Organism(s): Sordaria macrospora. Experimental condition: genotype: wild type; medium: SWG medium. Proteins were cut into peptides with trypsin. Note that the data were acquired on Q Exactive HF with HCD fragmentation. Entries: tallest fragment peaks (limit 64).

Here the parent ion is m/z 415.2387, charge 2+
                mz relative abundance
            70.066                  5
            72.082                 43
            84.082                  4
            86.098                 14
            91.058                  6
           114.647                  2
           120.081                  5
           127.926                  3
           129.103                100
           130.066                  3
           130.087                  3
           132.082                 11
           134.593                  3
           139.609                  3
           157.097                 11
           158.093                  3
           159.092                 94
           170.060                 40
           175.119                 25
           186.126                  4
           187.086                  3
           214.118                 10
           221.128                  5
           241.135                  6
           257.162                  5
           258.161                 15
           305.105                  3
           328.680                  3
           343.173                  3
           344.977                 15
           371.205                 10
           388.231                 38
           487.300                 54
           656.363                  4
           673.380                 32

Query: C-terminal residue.
Arginine, symbol R.

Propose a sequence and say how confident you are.
- GVWVNVR (0.90)

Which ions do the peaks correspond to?
129.103 → a2
159.092 → immonium W
487.300 → y4
72.082 → immonium V
388.231 → y3
673.380 → y5
175.119 → y1
157.097 → b2
214.118 → internal-VN
371.205 → y3-NH3
257.162 → y2-NH3
186.126 → internal-VN-CO
328.680 → y5-NH3^2+
158.093 → y1-NH3

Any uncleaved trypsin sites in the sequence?
No site was missed.

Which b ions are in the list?
b2.

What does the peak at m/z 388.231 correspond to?
The signal at m/z 388.231 is annotated y3: the last 3 residues (NVR), charge 1+.

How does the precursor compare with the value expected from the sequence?
Computed m/z 415.2376, giving +2.7 ppm error.